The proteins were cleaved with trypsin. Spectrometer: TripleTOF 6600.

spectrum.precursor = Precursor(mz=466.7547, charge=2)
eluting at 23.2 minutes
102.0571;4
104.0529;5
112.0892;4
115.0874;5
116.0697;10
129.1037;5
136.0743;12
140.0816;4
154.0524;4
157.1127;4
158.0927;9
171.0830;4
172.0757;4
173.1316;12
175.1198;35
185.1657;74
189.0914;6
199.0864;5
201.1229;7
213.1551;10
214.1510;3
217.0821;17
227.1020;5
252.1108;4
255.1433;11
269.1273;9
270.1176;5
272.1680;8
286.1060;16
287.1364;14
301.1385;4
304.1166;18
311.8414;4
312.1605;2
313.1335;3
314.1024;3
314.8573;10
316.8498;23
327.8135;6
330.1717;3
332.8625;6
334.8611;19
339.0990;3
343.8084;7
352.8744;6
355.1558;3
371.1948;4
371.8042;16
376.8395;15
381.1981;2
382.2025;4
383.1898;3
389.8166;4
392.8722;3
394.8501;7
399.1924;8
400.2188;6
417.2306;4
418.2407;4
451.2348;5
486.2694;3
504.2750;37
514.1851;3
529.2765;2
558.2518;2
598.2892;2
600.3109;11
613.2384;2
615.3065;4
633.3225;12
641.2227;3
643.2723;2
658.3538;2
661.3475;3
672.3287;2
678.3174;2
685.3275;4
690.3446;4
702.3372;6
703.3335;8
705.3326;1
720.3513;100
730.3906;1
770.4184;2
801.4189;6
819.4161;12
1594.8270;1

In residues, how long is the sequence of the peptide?
Number of residues: 8.

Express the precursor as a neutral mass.
931.495 Da, where the mass equals 2 times (m/z − 1.00728).

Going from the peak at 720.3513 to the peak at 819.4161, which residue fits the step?
The separation is 99.0648, consistent with valine (V) at residue mass 99.0684.

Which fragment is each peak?
158.0927 = y1-NH3; 175.1198 = y1; 185.1657 = a2; 201.1229 = internal SL; 217.0821 = internal SE; 287.1364 = y2-NH3; 400.2188 = y3-NH3; 486.2694 = y4-H2O; 504.2750 = y4; 615.3065 = y5-H2O; 633.3225 = y5; 702.3372 = y6-H2O; 703.3335 = y6-NH3; 720.3513 = y6; 801.4189 = y7-H2O; 819.4161 = y7

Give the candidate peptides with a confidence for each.
LVSESLER, firm